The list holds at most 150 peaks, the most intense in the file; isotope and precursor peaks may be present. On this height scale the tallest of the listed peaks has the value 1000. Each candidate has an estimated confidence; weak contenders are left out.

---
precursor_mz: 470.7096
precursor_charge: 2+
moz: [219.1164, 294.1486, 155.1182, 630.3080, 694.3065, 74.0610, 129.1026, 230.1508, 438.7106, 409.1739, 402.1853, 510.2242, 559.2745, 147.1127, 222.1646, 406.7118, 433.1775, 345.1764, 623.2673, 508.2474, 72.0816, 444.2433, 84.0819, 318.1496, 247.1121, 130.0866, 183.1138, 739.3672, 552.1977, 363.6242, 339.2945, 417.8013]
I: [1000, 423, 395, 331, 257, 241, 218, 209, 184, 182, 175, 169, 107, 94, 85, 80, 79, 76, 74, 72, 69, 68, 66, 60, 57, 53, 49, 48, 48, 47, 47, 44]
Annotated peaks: y1 147.11, y2 294.15, y3 409.17, y4 508.25, y5 623.27, y6 694.31, b2 247.11, b3 318.15, b4 433.18, y1-H2O 129.10, y1-NH3 130.09, y2-CH4SO 230.15, y3-CH4SO 345.18, y4-CH4SO 444.24, y5-CH4SO 559.27, y6-CH4SO 630.31, b2-CH4SO 183.11, a2 219.12, parent-CH4SO 2+ 438.71, Imm-V 72.08, Imm-K-NH3 84.08
Top hit: M(ox)VADVDM(ox)K
Certainty: very strong, 99%
Alternative assignments: nothing close
Matched intensity: 73% | Bonds covered: 6 of 7 | Precursor neutral mass: 939.405 Da

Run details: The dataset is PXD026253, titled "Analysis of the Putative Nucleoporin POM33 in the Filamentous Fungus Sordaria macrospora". Sampled organism(s): Sordaria macrospora. The study asks which proteins interact with the putative nucleoporin POM33 in Sordaria macrospora, and whether it anchors the STRIPAK complex. TagRFP-T pulldowns from a POM33-TagRFP-T complemented deletion strain were compared with a free TagRFP-T control strain, with three biological replicates in two independent experiments, followed by label-free quantification. Sample details: material: mycelium; medium: biomalt maize medium (BMM), liquid; time: 3 days growth; extract: anti-TagRFP-T pulldown, in-gel tryptic digest. Digestion protease: trypsin. Run on Q Exactive HF. The software merged each recognised isotope cluster into one peak at charge 1.